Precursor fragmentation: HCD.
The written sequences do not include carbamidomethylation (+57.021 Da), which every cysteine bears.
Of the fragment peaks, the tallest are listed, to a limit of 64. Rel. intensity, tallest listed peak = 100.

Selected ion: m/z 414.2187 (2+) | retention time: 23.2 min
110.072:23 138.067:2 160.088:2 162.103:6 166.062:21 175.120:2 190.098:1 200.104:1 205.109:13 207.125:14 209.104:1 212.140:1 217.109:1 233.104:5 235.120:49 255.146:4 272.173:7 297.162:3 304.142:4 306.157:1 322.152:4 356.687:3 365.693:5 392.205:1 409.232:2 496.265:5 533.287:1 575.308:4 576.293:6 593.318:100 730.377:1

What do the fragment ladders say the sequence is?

Charge 2+ and m/z 414.2187 put the neutral mass of the precursor at 826.423 Da.

y series, C-terminal residue first, counted from water plus a proton (19.018):
y1 175.120: +156.102 = R
y2 272.173: +97.053 = P
y3 409.232: +137.059 = H
y4 496.265: +87.033 = S
y5 593.318: +97.053 = P
y6 730.377: +137.059 = H
Step from the last y ion to MH+: 97.05 = P

The peptide comes out as PHPSHPR, calculated mass 826.420 Da.

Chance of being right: 99%
Interpreted peaks: 110.072 immonium H, 175.120 y1, 207.125 a2, 217.109 b2-H2O, 235.120 b2, 255.146 y2-NH3, 272.173 y2, 297.162 y5^2+, 304.142 HPS-H2O internal, 322.152 HPS internal, 356.687 y6-H2O^2+, 365.693 y6^2+, 392.205 y3-NH3, 409.232 y3, 496.265 y4, 575.308 y5-H2O, 576.293 y5-NH3, 593.318 y5, 730.377 y6